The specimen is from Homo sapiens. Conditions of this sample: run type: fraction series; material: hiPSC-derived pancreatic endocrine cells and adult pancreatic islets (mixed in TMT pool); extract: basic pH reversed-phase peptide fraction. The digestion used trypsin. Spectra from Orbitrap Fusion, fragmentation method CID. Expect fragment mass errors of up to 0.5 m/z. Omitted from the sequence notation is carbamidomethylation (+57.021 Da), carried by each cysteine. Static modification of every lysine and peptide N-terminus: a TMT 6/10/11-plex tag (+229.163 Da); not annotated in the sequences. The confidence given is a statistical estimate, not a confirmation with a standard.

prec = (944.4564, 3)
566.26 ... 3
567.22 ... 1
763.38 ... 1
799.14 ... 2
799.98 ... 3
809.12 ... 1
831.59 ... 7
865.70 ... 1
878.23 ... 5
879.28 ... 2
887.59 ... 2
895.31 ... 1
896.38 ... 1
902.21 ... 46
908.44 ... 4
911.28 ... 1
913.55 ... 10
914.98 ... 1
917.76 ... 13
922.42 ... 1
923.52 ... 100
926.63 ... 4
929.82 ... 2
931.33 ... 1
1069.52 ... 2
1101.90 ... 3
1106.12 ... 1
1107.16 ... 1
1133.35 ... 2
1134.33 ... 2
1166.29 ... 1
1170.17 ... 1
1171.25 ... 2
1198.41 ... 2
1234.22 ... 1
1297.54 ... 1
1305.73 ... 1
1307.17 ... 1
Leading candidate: AAGLATM[Oxidation]ISTMRPDIDNM[Oxidation]DEYVR
How sure: 30%
Other contenders: AAGLATM[Oxidation]ISTM[Oxidation]RPDIDNMDEYVR, probability 15%; AAGLATMISTM[Oxidation]RPDIDNM[Oxidation]DEYVR, probability 10%
Neutral mass: 2830.347 Da
Marked peaks under the best match: 566.26 = y4 | 831.59 = b14++ | 1133.35 = b19++ | 567.22 = y4 iso1